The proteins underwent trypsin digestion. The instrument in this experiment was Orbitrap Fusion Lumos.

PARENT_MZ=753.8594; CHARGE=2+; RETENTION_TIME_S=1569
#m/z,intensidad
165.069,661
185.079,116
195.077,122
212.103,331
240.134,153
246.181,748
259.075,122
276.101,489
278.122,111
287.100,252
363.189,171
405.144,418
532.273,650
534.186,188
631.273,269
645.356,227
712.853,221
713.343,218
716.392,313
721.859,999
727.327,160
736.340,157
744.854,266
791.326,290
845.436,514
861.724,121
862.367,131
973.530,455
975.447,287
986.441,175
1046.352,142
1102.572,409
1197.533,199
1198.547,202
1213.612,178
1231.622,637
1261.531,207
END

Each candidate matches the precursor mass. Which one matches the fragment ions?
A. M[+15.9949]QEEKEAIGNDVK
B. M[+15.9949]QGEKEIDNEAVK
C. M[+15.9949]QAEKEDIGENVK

M[+15.9949]QEEKEAIGNDVK, candidate A. Matched fragment ions of the b and y series: 16 for A, 5 for B and 5 for C.

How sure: 0.99
Annotation: b2-CH4SO at 212.103, y2 at 246.181, b2-NH3 at 259.075, b2 at 276.101, int GND at 287.100, b3 at 405.144, y5 at 532.273, b4 at 534.186, b11++ at 631.273, y6 at 645.356, y7 at 716.392, precursor-CH4SO++ at 721.859, b6-CH4SO at 727.327, precursor-H2O++ at 744.854, b6 at 791.326, y8 at 845.436, b7 at 862.367, y9 at 973.530, b8 at 975.447, y10 at 1102.572, b11-CH4SO at 1197.533, y11-H2O at 1213.612, y11 at 1231.622, b11 at 1261.531